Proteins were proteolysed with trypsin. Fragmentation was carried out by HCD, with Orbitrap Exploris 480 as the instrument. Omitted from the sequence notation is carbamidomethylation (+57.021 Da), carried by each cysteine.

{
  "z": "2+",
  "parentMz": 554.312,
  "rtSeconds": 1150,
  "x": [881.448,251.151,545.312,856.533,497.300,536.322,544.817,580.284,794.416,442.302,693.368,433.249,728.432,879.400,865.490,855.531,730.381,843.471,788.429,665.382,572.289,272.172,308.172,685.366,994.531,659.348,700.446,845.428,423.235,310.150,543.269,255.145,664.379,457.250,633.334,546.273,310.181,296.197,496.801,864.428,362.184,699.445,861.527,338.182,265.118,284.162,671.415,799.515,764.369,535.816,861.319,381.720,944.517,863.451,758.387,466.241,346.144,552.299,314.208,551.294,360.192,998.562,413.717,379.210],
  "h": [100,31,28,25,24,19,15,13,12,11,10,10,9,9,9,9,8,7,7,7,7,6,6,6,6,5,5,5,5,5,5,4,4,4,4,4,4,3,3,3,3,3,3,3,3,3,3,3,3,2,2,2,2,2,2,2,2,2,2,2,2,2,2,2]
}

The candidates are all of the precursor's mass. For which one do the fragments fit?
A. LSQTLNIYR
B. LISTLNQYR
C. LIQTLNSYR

Answer: B
The matched b and y ions number 2 for A, 8 for B and 3 for C.

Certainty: high
Fragment matches:
y7 881.448
prec-H2O²⁺ 545.312
y4 580.284
y6 794.416
y5 693.368
y8 994.531
b3-H2O 296.197
y7-NH3 864.428
y2 338.182
y3 466.241
b3 314.208
Apparently also in the isolation window: LHGVSGIPVVK (2+), giving b2 251.151, b3 308.172, y4 442.302, b6 551.294, b7 664.379, y7 699.445, y9 855.531